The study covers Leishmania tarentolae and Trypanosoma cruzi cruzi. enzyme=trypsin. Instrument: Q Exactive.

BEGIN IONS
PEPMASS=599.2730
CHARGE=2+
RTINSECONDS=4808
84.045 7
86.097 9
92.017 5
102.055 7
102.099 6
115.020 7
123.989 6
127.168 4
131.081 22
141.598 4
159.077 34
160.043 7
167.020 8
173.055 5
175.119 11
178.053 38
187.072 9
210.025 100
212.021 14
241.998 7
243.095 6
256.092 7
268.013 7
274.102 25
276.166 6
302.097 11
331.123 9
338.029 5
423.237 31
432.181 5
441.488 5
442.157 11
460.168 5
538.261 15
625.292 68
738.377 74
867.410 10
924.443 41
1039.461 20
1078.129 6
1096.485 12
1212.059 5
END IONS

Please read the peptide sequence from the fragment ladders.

Precursor m/z 599.2730, charge 2+, neutral mass 1196.531 Da.

Starting from water plus a proton (19.018), the y series reads from the C-terminus:
y1 175.119: +156.101 = R
y2 276.166: +101.047 = T
y3 423.237: +147.071 = F
y4 538.261: +115.024 = D
y5 625.292: +87.031 = S
y6 738.377: +113.085 = L/I
y7 867.410: +129.033 = E
y8 924.443: +57.033 = G
y9 1039.461: +115.018 = D
y10 1096.485: +57.024 = G
From the last y ion up to MH+: 101.05 = T

b series, N-terminal end first, starting from the mass of a proton (1.007):
b2 159.077: +158.070 = perhaps A + S, or G + T (order unknown)
b3 274.102: +115.025 = D
b4 331.123: +57.021 = G
b5 460.168: +129.045 = E

Match = TGDGELSDFTR, mass (calc.) = 1196.531 Da. Note that the steps do not separate L from I.

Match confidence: 99%
Identified fragments: {"y1": 175.119, "y2": 276.166, "y3": 423.237, "y4": 538.261, "y5": 625.292, "y6": 738.377, "y7": 867.410, "y8": 924.443, "y9": 1039.461, "y10": 1096.485, "b2": 159.077, "b3": 274.102, "b4": 331.123, "b5": 460.168, "b3-H2O": 256.092, "b5-H2O": 442.157, "a2": 131.081, "int. GD": 173.055, "int. GE": 187.072, "int. DGE": 302.097, "imm E-H2O": 84.045, "imm L/I": 86.097, "imm E": 102.055}